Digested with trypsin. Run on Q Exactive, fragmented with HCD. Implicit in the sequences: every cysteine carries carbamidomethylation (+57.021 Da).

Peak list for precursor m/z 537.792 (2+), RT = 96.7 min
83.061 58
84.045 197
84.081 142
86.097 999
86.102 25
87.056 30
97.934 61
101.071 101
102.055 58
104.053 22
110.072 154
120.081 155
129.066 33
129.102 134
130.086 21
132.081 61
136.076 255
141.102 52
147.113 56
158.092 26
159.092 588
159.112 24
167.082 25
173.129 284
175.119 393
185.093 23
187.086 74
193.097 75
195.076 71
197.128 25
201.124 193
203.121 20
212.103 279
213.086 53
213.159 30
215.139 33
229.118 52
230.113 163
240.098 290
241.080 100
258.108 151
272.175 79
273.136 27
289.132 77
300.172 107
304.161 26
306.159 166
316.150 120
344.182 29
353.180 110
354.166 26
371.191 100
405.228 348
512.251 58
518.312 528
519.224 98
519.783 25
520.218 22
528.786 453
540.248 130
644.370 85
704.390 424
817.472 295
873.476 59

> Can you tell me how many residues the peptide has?
Number of residues: 8.

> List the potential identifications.
#1 QELWIVMR | 99%

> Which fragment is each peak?
84.05 -> imm E-H2O | 86.10 -> imm L/I | 101.07 -> a1 | 102.06 -> imm E | 104.05 -> imm M | 158.09 -> y1-NH3 | 159.09 -> imm W | 175.12 -> y1 | 213.16 -> internal-IV | 230.11 -> a2 | 240.10 -> b2-H2O | 241.08 -> b2-NH3 | 258.11 -> b2 | 272.18 -> internal-LW-CO | 289.13 -> y2-NH3 | 300.17 -> internal-LW | 306.16 -> y2 | 344.18 -> y5-NH3(2+) | 353.18 -> b3-H2O | 354.17 -> b3-NH3 | 371.19 -> b3 | 405.23 -> y3 | 518.31 -> y4 | 528.79 -> parent-H2O(2+) | 540.25 -> b4-NH3 | 704.39 -> y5 | 817.47 -> y6

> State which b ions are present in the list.
b2 and b3.

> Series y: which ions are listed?
y1, y2, y3, y4, y5 and y6.

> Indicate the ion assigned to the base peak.
m/z 86.097 is due to imm L/I, that is, the immonium ion of leucine or isoleucine.